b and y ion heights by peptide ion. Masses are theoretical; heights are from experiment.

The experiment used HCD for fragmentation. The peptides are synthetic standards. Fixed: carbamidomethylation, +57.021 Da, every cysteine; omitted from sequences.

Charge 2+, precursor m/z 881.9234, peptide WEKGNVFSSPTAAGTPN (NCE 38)
(133.061,7) <y1>
(230.114,100) <y2>
(316.129,3) <b2>
(331.161,5) <y3>
(444.224,2) <b3>
(501.246,1) <b4>
(530.257,1) <y6>
(615.289,3) <b5>
(714.357,4) <b6>
(861.425,2) <b7>
(1035.489,4) <b9>

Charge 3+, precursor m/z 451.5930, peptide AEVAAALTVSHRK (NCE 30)
(147.113,7) <y1>
(201.087,67) <b2>
(264.156,1) <y4^2>
(300.155,11) <b3>
(303.214,4) <y2>
(313.690,2) <y5^2>
(364.214,9) <y6^2>
(371.193,3) <b4>
(420.756,15) <y7^2>
(440.273,6) <y3>
(442.230,2) <b5>
(456.275,23) <y8^2>
(491.793,45) <y9^2>
(527.305,100) <y4>
(527.312,100) <y10^2>
(576.846,71) <y11^2>
(626.373,20) <y5>
(641.367,9) <y12^2>
(727.421,42) <y6>
(840.505,16) <y7>
(911.542,9) <y8>
(982.579,7) <y9>
(1053.616,3) <y10>

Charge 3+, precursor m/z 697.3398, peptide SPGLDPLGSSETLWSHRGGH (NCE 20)
(156.077,3) <y1>
(185.092,10) <b2>
(242.114,12) <b3>
(355.198,19) <b4>
(418.699,3) <y7^2>
(470.225,46) <b5>
(650.312,6) <y6>
(677.318,4) <y12^2>
(705.829,9) <y13^2>
(810.898,100) <y15^2>
(836.391,7) <y7>
(868.411,57) <y16^2>
(924.953,6) <y17^2>
(939.461,6) <b18^2>
(953.464,28) <y18^2>
(967.971,5) <b19^2>

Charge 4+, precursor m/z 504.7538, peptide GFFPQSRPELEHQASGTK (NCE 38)
(147.113,77) <y1>
(205.097,41) <b2>
(248.160,23) <y2>
(305.182,35) <y3>
(364.688,23) <y7^2>
(392.214,36) <y4>
(463.251,60) <y5>
(480.579,7) <y13^3>
(523.266,10) <y14^3>
(550.273,14) <y10^2>
(555.617,100) <y15^3>
(580.298,7) <b10^2>
(591.310,38) <y6>
(598.799,8) <y11^2>
(720.365,49) <y13^2>
(728.369,37) <y7>
(784.395,67) <y14^2>
(832.921,36) <y15^2>
(857.411,12) <y8>
(970.495,5) <y9>
(1196.591,10) <y11>

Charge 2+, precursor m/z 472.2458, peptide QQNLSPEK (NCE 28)
(147.113,53) <y1>
(276.155,11) <y2>
(344.187,7) <y6^2>
(373.208,74) <y3>
(460.240,100) <y4>
(573.324,9) <y5>
(687.367,39) <y6>

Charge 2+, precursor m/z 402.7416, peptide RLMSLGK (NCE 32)
(147.113,51) <y1>
(204.134,73) <y2>
(244.636,1) <b4^2>
(270.192,7) <b2>
(317.218,6) <y3>
(401.233,20) <b3>
(404.250,5) <y4>
(488.265,100) <b4>
(535.291,4) <y5>
(601.349,44) <b5>
(648.375,3) <y6>
(658.370,66) <b6>

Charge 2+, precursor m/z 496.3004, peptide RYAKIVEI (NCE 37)
(132.102,28) <y1>
(261.145,4) <y2>
(316.698,22) <b5^2>
(366.232,16) <b6^2>
(391.209,42) <b3>
(430.753,4) <b7^2>
(473.297,4) <y4>
(519.304,100) <b4>
(632.388,60) <b5>
(731.456,20) <b6>
(860.499,12) <b7>

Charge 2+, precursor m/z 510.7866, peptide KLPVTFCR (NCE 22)
(175.119,1) <y1>
(242.186,35) <b2>
(335.150,1) <y2>
(339.239,1) <b3>
(341.671,1) <y5^2>
(390.197,66) <y6^2>
(438.307,1) <b4>
(446.739,19) <y7^2>
(482.218,2) <y3>
(539.355,1) <b5>
(583.266,6) <y4>
(682.334,2) <y5>
(779.387,100) <y6>
(892.471,11) <y7>

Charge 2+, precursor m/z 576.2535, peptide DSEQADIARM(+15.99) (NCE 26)
(166.053,11) <y1>
(203.066,14) <b2>
(322.154,20) <y2>
(332.109,13) <b3>
(346.673,1) <y6^2>
(393.191,51) <y3>
(410.703,10) <y7^2>
(460.167,19) <b4>
(475.224,9) <y8^2>
(493.731,2) <b9^2>
(506.276,28) <y4>
(518.740,3) <y9^2>
(531.205,18) <b5>
(621.302,75) <y5>
(646.231,10) <b6>
(692.340,100) <y6>
(759.316,6) <b7>
(820.398,49) <y7>
(830.353,3) <b8>
(949.441,8) <y8>
(986.454,11) <b9>

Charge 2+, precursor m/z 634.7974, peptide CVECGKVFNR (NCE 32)
(175.119,14) <y1>
(260.106,36) <b2>
(289.162,9) <y2>
(389.149,19) <b3>
(436.230,20) <y3>
(440.727,17) <y7^2>
(505.248,14) <y8^2>
(535.299,20) <y4>
(554.782,14) <y9^2>
(663.394,7) <y5>
(720.415,35) <y6>
(833.364,7) <b7>
(880.446,45) <y7>
(1009.488,100) <y8>
(1108.557,8) <y9>

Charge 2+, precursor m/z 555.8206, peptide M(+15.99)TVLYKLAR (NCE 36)
(175.119,23) <y1>
(246.156,10) <y2>
(249.090,46) <b2>
(325.703,5) <y5^2>
(348.159,22) <b3>
(359.240,21) <y3>
(382.245,10) <y6^2>
(431.779,10) <y7^2>
(461.243,2) <b4>
(482.303,5) <y8^2>
(487.335,35) <y4>
(650.398,89) <y5>
(763.482,100) <y6>
(862.551,58) <y7>
(963.599,16) <y8>